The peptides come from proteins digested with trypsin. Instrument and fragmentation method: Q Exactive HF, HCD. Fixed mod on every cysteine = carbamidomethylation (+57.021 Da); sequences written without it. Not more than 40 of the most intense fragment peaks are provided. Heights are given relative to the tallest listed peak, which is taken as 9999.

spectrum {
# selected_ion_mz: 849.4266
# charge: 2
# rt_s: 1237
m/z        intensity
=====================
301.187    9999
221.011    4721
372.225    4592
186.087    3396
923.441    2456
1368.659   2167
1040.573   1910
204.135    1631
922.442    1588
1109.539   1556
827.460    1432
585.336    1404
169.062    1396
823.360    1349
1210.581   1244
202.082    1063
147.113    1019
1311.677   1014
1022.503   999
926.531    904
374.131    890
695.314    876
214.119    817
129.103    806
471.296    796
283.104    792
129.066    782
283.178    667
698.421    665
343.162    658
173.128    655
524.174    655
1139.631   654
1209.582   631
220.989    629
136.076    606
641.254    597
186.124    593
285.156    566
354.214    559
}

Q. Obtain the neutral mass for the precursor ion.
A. 1696.839 Da, found by subtracting 1.00728 from the m/z and multiplying the difference by 2.

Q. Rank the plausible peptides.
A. GQNSGDVNVEINVAPGK
P(correct): 99%
Other contenders: n/a

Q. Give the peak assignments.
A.
129.103	y1-18
147.113	y1
169.062	b2-17
186.087	b2
186.124	y2-18
202.082	int(NS)
204.135	y2
214.119	int(VN)
283.104	b3-17
283.178	y3-18
285.156	int(NVA)
301.187	y3
343.162	int(NVE)
354.214	y4-18
372.225	y4
374.131	int(NSGD)
471.296	y5
585.336	y6
641.254	b7-17
698.421	y7
827.460	y8
926.531	y9
1040.573	y10
1139.631	y11